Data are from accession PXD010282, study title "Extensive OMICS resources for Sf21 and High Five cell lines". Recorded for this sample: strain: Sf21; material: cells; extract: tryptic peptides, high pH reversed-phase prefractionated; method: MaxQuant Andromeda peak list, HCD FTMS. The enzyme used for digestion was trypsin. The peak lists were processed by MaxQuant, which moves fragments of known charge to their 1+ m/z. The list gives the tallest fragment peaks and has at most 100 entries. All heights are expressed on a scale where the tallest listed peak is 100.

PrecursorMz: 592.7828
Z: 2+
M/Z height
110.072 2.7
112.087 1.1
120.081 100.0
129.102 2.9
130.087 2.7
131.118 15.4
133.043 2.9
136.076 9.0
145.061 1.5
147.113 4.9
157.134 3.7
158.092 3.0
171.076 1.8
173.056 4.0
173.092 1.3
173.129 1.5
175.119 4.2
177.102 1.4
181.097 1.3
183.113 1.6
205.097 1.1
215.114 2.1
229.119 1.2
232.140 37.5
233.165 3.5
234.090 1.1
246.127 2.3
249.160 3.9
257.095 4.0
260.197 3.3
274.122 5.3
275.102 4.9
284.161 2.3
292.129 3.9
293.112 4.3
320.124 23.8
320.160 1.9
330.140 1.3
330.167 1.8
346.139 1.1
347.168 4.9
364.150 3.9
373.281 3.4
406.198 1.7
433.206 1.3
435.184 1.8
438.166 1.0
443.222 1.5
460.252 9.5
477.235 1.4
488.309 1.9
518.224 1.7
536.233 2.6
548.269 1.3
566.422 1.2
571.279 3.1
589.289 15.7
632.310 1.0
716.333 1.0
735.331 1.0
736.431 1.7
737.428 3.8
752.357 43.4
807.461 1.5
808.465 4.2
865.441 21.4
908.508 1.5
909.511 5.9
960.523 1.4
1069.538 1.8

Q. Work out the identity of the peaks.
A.
m/z 175.119: y1 +R
m/z 232.140: y2 +G
m/z 347.168: y3 +D
m/z 460.252: y4 +L
m/z 589.289: y5 +E
m/z 752.357: y6 +Y
m/z 865.441: y7 +L
m/z 1069.538: y9 +GF
m/z 173.056: b2 +DG
m/z 320.124: b3 +F
m/z 433.206: b4 +L
m/z 158.092: y1-NH3
m/z 215.114: y2-NH3
m/z 330.140: y3-NH3
m/z 443.222: y4-NH3
m/z 571.279: y5-H2O
m/z 735.331: y6-NH3
m/z 145.061: a2
m/z 292.129: a3
m/z 177.102: int(GF-CO)
m/z 205.097: int(GF)
m/z 229.119: int(LD)
m/z 275.102: int(YE-H2O)
m/z 293.112: int(YE)
m/z 406.198: int(LYE)
m/z 112.087: immonium R-NH3
m/z 120.081: immonium F
m/z 136.076: immonium Y

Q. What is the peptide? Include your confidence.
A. DGFLYELDGR
Confidence in the match: very strong, 99%
Lower-ranked matches: none